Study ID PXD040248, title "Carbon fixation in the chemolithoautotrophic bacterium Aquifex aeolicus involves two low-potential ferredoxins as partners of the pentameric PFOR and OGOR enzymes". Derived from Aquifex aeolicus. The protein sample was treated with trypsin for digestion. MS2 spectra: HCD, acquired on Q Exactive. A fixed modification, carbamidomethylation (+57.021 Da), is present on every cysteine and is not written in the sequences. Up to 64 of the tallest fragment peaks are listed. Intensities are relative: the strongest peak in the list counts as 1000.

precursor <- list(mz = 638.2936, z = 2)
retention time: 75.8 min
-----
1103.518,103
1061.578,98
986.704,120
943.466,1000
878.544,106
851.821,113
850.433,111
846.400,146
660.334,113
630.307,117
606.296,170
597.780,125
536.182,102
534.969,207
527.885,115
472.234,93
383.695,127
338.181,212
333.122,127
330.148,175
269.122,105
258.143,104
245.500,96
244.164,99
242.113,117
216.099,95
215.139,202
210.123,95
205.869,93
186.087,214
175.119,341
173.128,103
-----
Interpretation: ANM(+15.99)PWENIER
Reliability: confident, 99%
Modifications: oxidation on M3
Elemental formula: C54H82N16O18S
Monoisotopic mass: 1274.5714 Da
Mass error: +1.0 ppm
Bond coverage: 5 of 9
Organism: Aquifex aeolicus
Explained peaks: 175.119: y1, 660.334: y5, 846.400: y6, 943.466: y7, 472.234: y7++, 186.087: b2, 333.122: b3, 269.122: b3-CH4SO, 606.296: p-CH4SO++